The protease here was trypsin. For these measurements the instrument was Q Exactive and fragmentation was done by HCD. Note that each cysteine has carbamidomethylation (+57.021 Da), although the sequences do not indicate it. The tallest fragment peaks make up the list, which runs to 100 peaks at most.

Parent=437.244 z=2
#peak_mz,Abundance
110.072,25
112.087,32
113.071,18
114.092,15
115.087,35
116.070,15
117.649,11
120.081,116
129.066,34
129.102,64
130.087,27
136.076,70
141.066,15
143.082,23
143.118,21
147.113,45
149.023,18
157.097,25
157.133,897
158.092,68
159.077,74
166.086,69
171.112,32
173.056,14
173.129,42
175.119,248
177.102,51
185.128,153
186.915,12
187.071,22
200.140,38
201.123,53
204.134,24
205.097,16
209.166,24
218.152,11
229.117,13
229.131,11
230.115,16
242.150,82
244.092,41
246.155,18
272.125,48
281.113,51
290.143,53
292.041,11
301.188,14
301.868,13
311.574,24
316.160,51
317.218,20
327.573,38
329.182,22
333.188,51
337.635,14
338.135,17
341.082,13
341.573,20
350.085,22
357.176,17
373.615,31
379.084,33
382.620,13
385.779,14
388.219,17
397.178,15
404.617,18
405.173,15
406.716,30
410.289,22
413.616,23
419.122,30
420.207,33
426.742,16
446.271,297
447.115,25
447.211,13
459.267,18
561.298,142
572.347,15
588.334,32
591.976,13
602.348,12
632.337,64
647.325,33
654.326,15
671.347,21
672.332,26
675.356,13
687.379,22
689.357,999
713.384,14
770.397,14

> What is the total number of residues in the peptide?
The peptide has 9 residues.

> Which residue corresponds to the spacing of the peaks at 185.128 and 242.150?
Here the gap is 57.022, a match for glycine (G) with its residue mass of 57.021.

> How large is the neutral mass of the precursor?
Mass (neutral) 872.473 Da, computed as (m/z − 1.00728) × 2.

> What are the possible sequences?
AIGADLSAR
Confidence: 99%

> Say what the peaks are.
m/z 689.357: y_7
m/z 157.133: a_2
m/z 446.271: y_4
m/z 175.119: y_1
m/z 185.128: b_2
m/z 561.298: y_5
m/z 242.150: b_3
m/z 159.077: int SA
m/z 158.092: y_1-17
m/z 632.337: y_6
m/z 201.123: int LS
m/z 316.160: y_3-17
m/z 333.188: y_3
m/z 173.129: int LS-28
m/z 244.092: int GAD
m/z 129.066: int GA
m/z 171.112: int IG
m/z 112.087: R-17 immonium
m/z 672.332: y_7-17
m/z 187.071: int AD
m/z 143.118: int IG-28
m/z 671.347: y_7-18
m/z 246.155: y_2
m/z 357.176: int IGAD
m/z 141.066: int SA-18
m/z 229.117: int DL
m/z 229.131: y_2-17

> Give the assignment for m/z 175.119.
m/z 175.119 is y_1: the last residue (R), charge 1+.